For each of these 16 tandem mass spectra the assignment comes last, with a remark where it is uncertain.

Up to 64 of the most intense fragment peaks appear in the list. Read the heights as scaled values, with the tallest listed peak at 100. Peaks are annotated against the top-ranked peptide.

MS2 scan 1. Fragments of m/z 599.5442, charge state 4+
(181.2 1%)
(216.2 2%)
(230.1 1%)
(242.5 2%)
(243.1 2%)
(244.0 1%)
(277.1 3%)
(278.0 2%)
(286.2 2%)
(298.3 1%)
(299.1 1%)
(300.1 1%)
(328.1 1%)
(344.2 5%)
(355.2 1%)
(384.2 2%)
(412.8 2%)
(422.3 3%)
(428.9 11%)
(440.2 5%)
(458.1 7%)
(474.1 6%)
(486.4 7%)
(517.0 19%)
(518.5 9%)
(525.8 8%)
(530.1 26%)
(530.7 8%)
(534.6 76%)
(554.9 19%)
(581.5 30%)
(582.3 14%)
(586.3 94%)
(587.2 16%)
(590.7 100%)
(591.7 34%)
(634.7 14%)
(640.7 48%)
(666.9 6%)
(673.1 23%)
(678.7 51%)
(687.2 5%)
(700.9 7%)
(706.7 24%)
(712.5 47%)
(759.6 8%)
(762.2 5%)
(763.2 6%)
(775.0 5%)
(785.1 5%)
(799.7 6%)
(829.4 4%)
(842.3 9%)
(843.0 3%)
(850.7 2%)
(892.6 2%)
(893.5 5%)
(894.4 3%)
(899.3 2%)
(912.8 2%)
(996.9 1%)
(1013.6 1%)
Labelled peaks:
344.2,b3-H2O
428.9,y7^2
486.4,y8^2
517.0,y13^3
640.7,y16^3
678.7,y17^3
706.7,y18-H2O^3 or y18-NH3^3
712.5,y18^3
775.0,y13^2
829.4,b7-H2O
Rank 1: EMTNEEIEQAIK[+8.0142]DFGEATR[+10.0083]R[+10.0083] (fair)

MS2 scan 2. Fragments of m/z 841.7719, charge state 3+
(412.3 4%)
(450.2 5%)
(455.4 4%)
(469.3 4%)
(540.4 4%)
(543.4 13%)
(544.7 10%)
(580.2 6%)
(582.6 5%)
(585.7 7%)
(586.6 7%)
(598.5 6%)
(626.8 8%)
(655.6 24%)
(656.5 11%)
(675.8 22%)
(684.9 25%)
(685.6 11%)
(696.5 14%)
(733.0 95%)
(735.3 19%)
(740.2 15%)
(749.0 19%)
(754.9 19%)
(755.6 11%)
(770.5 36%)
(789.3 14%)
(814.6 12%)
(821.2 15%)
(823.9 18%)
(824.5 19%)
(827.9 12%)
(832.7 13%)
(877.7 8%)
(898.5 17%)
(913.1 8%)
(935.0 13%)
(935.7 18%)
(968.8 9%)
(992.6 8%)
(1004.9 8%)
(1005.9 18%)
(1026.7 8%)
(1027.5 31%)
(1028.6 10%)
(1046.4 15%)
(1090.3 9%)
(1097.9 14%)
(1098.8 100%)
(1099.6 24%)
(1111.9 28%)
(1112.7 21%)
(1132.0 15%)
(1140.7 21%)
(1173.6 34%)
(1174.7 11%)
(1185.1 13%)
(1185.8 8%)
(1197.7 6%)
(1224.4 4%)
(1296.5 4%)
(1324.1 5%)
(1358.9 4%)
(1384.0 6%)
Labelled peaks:
412.3,y3-H2O
540.4,y4-H2O
655.6,y5
656.5,y5 13C
675.8,y11^2
749.0,b13^2
770.5,y6
877.7,b15^2
898.5,y7
935.0,b16^2
1026.7,b9
1027.5,y8
1028.6,y8 13C
1111.9,b19^2
1140.7,y9
1173.6,b10
1174.7,b10 13C
1185.1,b20^2
Rank 1: ISVPIHYDTFPLIEQDPQQFK[+8.0142] (firm)

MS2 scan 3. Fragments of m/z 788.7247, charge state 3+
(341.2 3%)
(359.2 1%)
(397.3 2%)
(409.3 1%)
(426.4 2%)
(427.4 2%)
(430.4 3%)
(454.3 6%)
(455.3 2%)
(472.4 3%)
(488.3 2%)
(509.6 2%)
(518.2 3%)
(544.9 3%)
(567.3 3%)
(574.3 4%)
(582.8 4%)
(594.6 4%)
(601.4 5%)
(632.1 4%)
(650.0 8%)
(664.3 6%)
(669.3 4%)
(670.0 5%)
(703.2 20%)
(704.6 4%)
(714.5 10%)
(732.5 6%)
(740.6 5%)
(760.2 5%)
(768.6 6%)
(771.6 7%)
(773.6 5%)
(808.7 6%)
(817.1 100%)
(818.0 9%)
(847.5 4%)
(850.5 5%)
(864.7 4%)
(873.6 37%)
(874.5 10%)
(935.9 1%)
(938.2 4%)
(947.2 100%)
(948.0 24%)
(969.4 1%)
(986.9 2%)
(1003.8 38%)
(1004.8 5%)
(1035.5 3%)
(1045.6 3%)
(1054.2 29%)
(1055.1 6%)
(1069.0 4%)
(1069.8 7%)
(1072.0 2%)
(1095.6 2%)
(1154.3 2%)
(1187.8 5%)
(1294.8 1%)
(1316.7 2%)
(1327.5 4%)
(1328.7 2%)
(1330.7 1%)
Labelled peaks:
341.2,b4-H2O
359.2,b4
397.3,y7^2
430.4,y4
454.3,b5-H2O
455.3,b5-H2O 13C
472.4,b5
518.2,y10^2
567.3,y5
664.3,y12^2
703.2,y19^3
714.5,b7-H2O
732.5,b7
768.6,y14^2
817.1,y15^2
850.5,y8
873.6,y16^2
947.2,y17^2
1003.8,y18^2
1035.5,y10
1054.2,y19^2
1327.5,y12
Rank 1: SGLTLFLPHAYEGQGPEHSSAR[+10.0083] (firm)

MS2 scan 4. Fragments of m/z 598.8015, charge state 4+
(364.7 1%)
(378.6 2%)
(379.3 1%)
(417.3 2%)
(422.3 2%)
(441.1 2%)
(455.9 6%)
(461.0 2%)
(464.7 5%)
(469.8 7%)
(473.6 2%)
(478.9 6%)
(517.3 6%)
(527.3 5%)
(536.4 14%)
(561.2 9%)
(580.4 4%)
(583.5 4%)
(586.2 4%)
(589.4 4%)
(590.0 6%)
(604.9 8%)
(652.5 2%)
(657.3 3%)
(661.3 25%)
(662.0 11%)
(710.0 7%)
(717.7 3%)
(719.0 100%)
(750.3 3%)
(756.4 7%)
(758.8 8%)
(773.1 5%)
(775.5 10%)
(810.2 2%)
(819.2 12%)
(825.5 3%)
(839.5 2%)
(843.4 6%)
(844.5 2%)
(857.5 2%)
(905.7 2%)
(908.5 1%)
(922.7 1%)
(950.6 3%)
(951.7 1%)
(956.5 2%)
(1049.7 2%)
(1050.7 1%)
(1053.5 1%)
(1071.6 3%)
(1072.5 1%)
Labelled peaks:
536.4,b9^2
561.2,y10^2
604.9,y11^2
661.3,y12^2
719.0,y13^2
756.4,b6
775.5,y14^2
819.2,y15^2
843.4,b7
844.5,b7 13C
1071.6,b9
1072.5,b9 13C
Rank 1: VNHEFESLDLSSEVEK[+8.0142]GESIK[+8.0142] (good)

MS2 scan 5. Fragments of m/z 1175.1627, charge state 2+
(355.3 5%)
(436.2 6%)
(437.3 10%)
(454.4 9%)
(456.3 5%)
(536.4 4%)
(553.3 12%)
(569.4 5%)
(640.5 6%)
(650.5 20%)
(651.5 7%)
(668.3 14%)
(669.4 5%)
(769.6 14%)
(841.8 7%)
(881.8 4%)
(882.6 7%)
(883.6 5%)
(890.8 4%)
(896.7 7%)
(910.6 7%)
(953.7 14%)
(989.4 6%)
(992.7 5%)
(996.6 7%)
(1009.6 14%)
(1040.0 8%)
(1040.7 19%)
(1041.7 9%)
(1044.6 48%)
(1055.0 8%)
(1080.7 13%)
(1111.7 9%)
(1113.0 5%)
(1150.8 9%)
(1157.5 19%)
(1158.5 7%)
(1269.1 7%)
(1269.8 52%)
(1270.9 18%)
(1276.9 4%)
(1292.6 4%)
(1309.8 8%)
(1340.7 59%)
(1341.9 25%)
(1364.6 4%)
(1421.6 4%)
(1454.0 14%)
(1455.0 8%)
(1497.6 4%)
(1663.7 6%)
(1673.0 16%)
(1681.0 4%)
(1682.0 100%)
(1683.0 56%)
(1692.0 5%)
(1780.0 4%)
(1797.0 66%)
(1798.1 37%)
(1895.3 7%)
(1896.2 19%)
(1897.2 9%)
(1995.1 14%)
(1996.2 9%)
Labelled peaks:
437.3,b4-NH3
454.4,b4
456.3,y4
536.4,b5-NH3
553.3,b5
569.4,y5
650.5,b6-H2O
668.3,b6
669.4,b6 13C
769.6,y7
841.8,y17^2
882.6,y8
896.7,b8
953.7,y9
992.7,b9-NH3
1009.6,b9
1040.7,y10
1041.7,y10 13C
1055.0,y21^2
1080.7,b10
1111.7,y11
1150.8,y12-H2O
1269.8,y13
1270.9,y13 13C
1309.8,b13
1340.7,y14
1341.9,y14 13C
1454.0,y15
1455.0,y15 13C
1682.0,y17
1683.0,y17 13C
1692.0,b17-H2O
1780.0,y18-NH3
1797.0,y18
1798.1,y18 13C
1896.2,y19
1897.2,y19 13C
1995.1,b20 or y20
Rank 1: QIIVVDPMLATGASAIEAITSLK[+8.0142] (firm)

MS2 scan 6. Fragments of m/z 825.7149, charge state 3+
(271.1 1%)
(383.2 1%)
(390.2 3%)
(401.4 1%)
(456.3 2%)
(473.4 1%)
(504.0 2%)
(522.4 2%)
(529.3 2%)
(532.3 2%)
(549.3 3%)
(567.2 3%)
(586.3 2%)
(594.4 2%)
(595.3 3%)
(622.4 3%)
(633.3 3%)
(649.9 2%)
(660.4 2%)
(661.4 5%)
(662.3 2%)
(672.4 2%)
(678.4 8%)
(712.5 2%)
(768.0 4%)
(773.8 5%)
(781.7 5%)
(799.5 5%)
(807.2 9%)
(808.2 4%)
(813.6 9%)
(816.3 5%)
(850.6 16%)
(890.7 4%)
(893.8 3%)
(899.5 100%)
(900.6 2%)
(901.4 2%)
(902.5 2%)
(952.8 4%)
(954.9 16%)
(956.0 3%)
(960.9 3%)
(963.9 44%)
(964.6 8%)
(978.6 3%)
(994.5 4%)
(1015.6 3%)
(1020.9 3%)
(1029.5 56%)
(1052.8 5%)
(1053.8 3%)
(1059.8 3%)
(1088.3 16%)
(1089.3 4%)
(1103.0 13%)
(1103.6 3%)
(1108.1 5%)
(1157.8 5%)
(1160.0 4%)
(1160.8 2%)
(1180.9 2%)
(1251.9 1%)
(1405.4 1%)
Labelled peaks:
549.3,b5
622.4,y5
660.4,b6-H2O
661.4,b6-NH3
662.3,b6-NH3 13C
678.4,b6
813.6,y14-H2O^2
850.6,y15^2
899.5,y16^2
954.9,y17-H2O^2
963.9,y17^2
1029.5,y18^2
1103.0,y19^2
1160.0,y20^2
Rank 1: GVNFMEPGTEVYEGMIVGEHNR[+10.0083] (good)

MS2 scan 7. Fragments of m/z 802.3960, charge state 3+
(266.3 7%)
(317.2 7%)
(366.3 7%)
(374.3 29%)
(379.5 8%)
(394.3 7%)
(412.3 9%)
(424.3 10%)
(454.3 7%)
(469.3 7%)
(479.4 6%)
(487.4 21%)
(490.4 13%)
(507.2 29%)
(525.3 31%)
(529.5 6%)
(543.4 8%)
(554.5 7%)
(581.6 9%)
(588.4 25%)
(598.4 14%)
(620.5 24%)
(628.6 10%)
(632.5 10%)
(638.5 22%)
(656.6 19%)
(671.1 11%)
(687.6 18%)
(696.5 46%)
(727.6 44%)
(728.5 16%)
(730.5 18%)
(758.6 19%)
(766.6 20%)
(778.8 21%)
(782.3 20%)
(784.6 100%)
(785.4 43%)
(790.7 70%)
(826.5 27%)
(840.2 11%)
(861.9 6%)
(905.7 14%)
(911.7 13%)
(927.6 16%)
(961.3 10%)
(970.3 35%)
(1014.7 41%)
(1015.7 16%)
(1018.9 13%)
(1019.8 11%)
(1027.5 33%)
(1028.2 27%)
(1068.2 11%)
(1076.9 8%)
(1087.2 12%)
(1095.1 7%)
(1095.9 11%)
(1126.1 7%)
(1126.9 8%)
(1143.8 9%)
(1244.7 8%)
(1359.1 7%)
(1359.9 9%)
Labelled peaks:
469.3,y4
581.6,b10^2
598.4,y5
671.1,y12-H2O^2
687.6,b12-H2O^2
696.5,b12^2
727.6,y6
728.5,y6 13C
790.7,b14^2
826.5,y7
840.2,b15^2
861.9,y15^2
905.7,y16^2
911.7,b8
927.6,y8
970.3,y17^2
1014.7,y9
1015.7,y9 13C
1027.5,y18^2
1076.9,b19^2
1095.9,y19^2
1126.1,b20^2
1143.8,y10 or y20-H2O^2
1244.7,y11
Rank 1: TNK[+8.0142]DESVEK[+8.0142]NTESTVEETNVK[+8.0142] (firm)

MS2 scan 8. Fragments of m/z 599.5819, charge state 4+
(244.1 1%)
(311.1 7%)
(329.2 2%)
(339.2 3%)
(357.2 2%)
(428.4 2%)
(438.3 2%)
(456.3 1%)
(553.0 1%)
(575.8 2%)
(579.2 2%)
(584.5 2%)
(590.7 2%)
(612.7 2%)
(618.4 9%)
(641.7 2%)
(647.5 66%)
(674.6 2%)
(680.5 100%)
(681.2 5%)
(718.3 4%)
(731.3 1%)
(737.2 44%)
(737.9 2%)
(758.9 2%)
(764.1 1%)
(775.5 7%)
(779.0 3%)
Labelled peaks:
329.2,a4
339.2,b4-H2O
357.2,b4
438.3,b5-H2O
618.4,y18^3
647.5,y19^3
680.5,y20^3
718.3,y21^3
737.2,y22^3
758.9,y14^2
775.5,y23^3
Rank 1: ADGLVSGAAHSTGDTVR[+10.0083]PALQIIK[+8.0142] (good)

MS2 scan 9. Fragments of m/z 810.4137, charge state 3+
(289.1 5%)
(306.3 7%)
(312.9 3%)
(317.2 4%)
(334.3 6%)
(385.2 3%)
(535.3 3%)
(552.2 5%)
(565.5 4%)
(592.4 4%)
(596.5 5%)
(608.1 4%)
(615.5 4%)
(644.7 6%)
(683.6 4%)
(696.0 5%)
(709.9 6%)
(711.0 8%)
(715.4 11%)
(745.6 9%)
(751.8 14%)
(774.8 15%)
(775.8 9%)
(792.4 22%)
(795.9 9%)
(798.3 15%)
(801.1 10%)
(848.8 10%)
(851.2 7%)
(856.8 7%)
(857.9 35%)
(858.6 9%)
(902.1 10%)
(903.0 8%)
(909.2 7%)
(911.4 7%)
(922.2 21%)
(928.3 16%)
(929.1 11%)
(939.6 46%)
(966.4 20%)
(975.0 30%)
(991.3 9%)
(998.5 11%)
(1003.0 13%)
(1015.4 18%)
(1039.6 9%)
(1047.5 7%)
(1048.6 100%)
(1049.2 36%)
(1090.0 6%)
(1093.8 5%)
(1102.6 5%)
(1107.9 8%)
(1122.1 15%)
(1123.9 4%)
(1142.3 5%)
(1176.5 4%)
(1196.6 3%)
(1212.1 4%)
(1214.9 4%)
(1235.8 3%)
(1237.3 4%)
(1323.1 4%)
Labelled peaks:
306.3,a2
334.3,b2
552.2,b4
715.4,b5
751.8,y13^2
857.9,y15^2
939.6,y16^2
975.0,y17^2
1039.6,y18-H2O^2
1048.6,y18^2
1122.1,y19^2
Rank 1: WFFAYPDEHIETVNTLTIPK[+8.0142] (good)

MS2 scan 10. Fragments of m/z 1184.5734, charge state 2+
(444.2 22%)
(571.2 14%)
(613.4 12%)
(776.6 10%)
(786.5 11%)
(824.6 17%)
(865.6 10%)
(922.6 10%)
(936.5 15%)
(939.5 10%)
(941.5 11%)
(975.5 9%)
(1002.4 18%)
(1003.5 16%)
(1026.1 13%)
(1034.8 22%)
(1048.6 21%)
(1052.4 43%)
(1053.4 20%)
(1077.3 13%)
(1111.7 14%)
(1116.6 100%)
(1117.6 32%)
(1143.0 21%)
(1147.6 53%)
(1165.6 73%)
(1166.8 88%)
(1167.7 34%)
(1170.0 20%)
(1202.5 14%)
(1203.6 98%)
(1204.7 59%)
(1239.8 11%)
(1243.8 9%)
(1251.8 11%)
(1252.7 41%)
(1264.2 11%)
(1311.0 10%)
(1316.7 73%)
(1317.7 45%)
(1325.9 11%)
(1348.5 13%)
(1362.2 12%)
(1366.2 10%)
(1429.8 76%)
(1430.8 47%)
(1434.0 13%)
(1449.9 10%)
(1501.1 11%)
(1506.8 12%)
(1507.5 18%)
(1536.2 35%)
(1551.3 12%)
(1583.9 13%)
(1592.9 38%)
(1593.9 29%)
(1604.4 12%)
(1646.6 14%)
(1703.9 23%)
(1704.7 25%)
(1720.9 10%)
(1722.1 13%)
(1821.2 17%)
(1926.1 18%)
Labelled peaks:
444.2,y4
786.5,y7
939.5,b8
1002.4,y9
1052.4,b9
1053.4,b9 13C
1116.6,y10
1117.6,y10 13C
1147.6,b10-H2O
1165.6,b10
1203.6,y11
1204.7,y11 13C
1252.7,b11
1316.7,y12
1317.7,y12 13C
1429.8,y13
1430.8,y13 13C
1592.9,y14
1593.9,y14 13C
1703.9,y15-NH3
1704.7,y15-NH3 13C
1720.9,y15
Rank 1: DASQFVQYLLSNDTDNLTTSK[+8.0142] (good)

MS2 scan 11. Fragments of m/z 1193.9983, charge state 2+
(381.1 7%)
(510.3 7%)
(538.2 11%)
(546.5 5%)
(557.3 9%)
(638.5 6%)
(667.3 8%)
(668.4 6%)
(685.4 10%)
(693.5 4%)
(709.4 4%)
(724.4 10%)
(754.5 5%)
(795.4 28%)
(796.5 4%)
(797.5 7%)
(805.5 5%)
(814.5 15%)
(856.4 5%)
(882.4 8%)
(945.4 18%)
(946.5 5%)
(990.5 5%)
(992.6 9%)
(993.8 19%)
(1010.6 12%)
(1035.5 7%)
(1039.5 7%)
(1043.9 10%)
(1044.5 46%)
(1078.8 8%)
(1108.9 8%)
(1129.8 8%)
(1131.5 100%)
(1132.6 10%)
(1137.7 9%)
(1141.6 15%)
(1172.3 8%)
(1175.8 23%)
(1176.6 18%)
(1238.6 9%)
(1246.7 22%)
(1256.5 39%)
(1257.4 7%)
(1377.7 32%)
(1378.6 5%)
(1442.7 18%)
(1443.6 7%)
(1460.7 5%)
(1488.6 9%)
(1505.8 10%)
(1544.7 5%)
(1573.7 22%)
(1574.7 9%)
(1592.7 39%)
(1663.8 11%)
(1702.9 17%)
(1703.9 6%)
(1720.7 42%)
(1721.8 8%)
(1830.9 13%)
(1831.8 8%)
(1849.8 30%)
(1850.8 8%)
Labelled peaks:
510.3,a5
538.2,b5
557.3,y4
667.3,b6
685.4,y5
724.4,b7
795.4,b8
814.5,y6
882.4,b9
945.4,y7
946.5,y7 13C
992.6,b10-H2O
1010.6,b10
1044.5,y17^2 or b18^2
1108.9,y18^2
1131.5,y8
1132.6,y8 13C
1137.7,y19^2
1141.6,b11
1238.6,b12-H2O
1246.7,y9
1256.5,b12
1257.4,b12 13C
1377.7,y10
1378.6,y10 13C
1442.7,b13
1443.6,b13 13C
1488.6,y11-NH3
1505.8,y11
1573.7,b14
1592.7,y12
1663.8,y13
1702.9,b15
1703.9,b15 13C
1720.7,y14
1721.8,y14 13C
1830.9,b16
1849.8,y15
1850.8,y15 13C
Rank 1: IGETHEGASQMDWMEQEQDR[+10.0083] (firm)

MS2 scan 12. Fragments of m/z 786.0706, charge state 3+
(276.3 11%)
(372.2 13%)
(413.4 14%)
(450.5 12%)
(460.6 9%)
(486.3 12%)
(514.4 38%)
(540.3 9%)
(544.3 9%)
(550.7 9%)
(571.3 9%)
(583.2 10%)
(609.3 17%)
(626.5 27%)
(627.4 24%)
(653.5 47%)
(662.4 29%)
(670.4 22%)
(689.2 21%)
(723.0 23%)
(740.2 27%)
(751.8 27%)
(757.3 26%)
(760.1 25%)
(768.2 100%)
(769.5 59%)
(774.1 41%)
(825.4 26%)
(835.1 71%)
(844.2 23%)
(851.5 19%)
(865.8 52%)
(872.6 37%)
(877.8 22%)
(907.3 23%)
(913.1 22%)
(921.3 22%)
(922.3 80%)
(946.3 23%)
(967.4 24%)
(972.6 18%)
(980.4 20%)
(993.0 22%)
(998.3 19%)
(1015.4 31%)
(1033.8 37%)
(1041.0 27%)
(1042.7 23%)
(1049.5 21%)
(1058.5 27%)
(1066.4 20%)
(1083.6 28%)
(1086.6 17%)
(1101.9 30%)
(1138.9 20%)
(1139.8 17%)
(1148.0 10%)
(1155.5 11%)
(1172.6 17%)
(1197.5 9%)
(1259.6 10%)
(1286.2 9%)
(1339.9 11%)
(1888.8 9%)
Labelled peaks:
413.4,y3
514.4,y4
571.3,b6
653.5,y11-H2O^2
662.4,y11^2
670.4,b7
751.8,b14^2
835.1,y14-H2O^2
844.2,y14^2
865.8,b16^2
913.1,b17-H2O^2
922.3,b17^2
972.6,b18^2
1033.8,b10
1086.6,b20^2
1259.6,b12
Rank 1: VGGELDVYTVPELEEVLTPMR[+10.0083] (good)

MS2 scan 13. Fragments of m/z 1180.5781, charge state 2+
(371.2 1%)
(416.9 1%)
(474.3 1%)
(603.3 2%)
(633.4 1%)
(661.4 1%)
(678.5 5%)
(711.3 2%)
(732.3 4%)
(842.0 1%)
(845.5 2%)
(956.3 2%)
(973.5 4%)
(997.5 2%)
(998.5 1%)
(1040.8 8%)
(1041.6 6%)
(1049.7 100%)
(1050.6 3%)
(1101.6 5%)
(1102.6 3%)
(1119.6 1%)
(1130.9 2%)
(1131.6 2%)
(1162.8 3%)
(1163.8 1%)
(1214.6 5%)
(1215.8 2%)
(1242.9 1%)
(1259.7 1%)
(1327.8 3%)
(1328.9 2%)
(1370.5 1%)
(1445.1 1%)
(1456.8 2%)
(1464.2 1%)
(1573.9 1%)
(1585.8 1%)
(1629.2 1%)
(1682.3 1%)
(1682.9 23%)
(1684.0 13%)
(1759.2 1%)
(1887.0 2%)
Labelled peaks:
603.3,y5
661.4,b6-NH3
678.5,b6
732.3,y6
845.5,y7
973.5,y8
1040.8,y18-H2O^2
1049.7,y18^2
1101.6,y9
1102.6,y9 13C
1130.9,y19^2
1214.6,y10
1215.8,y10 13C
1259.7,b11
1327.8,y11
1328.9,y11 13C
1456.8,y12
1682.9,y14
1684.0,y14 13C
Rank 1: VYPNGFPEELIQQIEEMTGR[+10.0083] (firm)

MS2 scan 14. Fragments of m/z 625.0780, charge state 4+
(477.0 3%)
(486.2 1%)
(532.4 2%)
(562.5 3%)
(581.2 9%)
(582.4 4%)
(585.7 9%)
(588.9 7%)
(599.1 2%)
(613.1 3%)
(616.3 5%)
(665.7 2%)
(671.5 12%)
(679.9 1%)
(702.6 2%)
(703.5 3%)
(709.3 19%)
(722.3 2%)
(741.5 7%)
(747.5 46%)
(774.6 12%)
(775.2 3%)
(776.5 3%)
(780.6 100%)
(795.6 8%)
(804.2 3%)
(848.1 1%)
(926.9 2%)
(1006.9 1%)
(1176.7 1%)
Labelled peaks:
486.2,b5
588.9,y11^2
671.5,y18^3
702.6,y6
709.3,y19^3
747.5,y20^3
774.6,y21-H2O^3
776.5,y14^2
780.6,y21^3
1176.7,y11
Rank 1: SAVDLPIHLHTHDTSGNGLLTYK[+8.0142] (good)

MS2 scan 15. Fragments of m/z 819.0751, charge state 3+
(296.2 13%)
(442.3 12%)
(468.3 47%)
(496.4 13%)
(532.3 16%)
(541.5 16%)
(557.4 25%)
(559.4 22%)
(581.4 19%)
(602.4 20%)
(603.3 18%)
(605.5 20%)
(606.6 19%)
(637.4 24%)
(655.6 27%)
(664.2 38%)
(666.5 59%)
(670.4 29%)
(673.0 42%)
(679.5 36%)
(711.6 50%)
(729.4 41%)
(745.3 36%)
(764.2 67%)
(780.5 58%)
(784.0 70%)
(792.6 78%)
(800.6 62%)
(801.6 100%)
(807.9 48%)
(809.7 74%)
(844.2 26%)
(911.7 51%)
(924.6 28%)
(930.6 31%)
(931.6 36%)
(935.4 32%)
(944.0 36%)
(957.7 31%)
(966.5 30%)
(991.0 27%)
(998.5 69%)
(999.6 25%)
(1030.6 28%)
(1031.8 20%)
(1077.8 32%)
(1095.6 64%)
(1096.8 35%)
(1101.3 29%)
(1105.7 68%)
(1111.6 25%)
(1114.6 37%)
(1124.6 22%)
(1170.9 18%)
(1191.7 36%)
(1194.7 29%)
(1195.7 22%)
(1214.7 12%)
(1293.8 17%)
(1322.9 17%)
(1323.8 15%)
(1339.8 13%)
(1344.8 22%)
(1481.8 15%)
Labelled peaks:
468.3,y4
637.4,b12^2
666.5,y6
673.0,b13^2
729.4,b14^2
780.5,y7
911.7,y8 or y17-H2O^2
944.0,b18^2
998.5,y9
999.6,y9 13C
1111.6,y10
1114.6,y21^2
1344.8,b13
Rank 1: VQSSTLNEVVTDAISMNPTPTDK[+8.0142] (good)

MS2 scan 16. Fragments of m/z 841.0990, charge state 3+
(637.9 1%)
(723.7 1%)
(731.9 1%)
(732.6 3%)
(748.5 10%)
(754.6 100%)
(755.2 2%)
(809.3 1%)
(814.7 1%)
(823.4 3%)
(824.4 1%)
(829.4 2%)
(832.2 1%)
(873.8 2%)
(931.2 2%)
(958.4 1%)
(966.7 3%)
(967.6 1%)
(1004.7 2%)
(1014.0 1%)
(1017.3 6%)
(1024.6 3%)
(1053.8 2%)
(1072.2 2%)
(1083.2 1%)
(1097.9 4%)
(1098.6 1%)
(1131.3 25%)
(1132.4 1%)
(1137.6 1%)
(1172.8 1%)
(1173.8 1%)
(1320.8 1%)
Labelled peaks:
748.5,y20-H2O^3 or a7
754.6,y20^3
873.8,y15^2
931.2,y16^2
966.7,y17^2
1017.3,y18^2
1131.3,y20^2
Rank 1: FIPMTADGELNIEDIK[+8.0142]QTINDK[+8.0142] (good)

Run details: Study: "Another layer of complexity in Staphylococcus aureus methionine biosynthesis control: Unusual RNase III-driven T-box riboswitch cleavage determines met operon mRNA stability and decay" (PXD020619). The sample comes from Staphylococcus aureus subsp. aureus str. Newman. The sample was digested using trypsin. Fragment m/z values are accurate only to about 0.5.